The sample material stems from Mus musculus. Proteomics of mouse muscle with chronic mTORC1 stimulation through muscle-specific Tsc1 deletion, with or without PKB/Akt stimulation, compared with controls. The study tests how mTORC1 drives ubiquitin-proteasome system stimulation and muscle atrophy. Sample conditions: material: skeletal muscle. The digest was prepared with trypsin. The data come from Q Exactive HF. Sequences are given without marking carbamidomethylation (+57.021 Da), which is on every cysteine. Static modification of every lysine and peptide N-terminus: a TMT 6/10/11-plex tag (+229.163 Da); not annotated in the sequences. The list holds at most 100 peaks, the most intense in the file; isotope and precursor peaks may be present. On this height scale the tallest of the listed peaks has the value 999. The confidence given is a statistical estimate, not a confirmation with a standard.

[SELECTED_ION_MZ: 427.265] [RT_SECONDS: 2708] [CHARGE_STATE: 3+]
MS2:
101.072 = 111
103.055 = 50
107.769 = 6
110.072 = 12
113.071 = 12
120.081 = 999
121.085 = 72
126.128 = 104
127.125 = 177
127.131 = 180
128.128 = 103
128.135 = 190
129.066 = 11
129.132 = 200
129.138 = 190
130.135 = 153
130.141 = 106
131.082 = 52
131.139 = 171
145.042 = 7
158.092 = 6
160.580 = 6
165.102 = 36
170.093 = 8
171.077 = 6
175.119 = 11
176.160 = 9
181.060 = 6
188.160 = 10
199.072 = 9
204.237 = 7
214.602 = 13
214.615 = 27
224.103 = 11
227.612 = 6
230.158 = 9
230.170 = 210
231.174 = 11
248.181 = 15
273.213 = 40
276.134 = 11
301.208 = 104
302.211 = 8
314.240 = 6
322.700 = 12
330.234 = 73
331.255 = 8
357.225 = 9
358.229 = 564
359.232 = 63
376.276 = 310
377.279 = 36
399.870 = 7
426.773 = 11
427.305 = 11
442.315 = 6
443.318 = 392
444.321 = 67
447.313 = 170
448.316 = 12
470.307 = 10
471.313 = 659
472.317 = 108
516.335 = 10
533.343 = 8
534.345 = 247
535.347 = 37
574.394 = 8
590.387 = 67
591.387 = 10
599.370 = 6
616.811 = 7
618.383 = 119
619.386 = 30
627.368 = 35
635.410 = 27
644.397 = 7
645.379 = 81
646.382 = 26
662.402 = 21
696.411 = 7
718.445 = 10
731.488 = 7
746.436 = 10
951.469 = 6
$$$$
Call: AGIFQSAK [confident]
Modified residues: only the fixed ones
Formula: C53[13C]8H100N12[15N]2O15
Theoretical neutral mass: 1278.7702 Da
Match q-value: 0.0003
Protein match: Cytochrome c oxidase subunit 6C (Cox6c, Q9CPQ1)
Protein's organism: Mus musculus
Observed mass: 1278.773 Da
Interpreted peaks: 376.276 (y1) | 447.313 (y2) | 534.345 (y3) | 662.402 (y4) | 301.208 (b1) | 358.229 (b2) | 471.313 (b3) | 618.383 (b4) | 746.436 (b5) | 516.335 (y3-H2O) | 644.397 (y4-H2O) | 645.379 (y4-NH3) | 322.700 (y4-H2O²⁺) | 273.213 (a1) | 330.234 (a2) | 443.318 (a3) | 590.387 (a4) | 718.445 (a5) | 276.134 (int FQ) | 101.072 (immonium Q) | 120.081 (immonium F) | 230.170 (intact tag) | 126.128 (reporter) | 127.125 (reporter) | 127.131 (reporter) | 128.128 (reporter) | 128.135 (reporter) | 129.132 (reporter) | 129.138 (reporter) | 130.135 (reporter) | 130.141 (reporter) | 131.139 (reporter) | 121.085 (immonium F 13C) | 231.174 (intact tag 13C) | 302.211 (b1 13C) | 359.232 (b2 13C) | 377.279 (y1 13C) | 444.321 (a3 13C) | 448.316 (y2 13C) | 472.317 (b3 13C) | 535.347 (y3 13C) | 591.387 (a4 13C) | 619.386 (b4 13C) | 646.382 (y4-NH3 13C)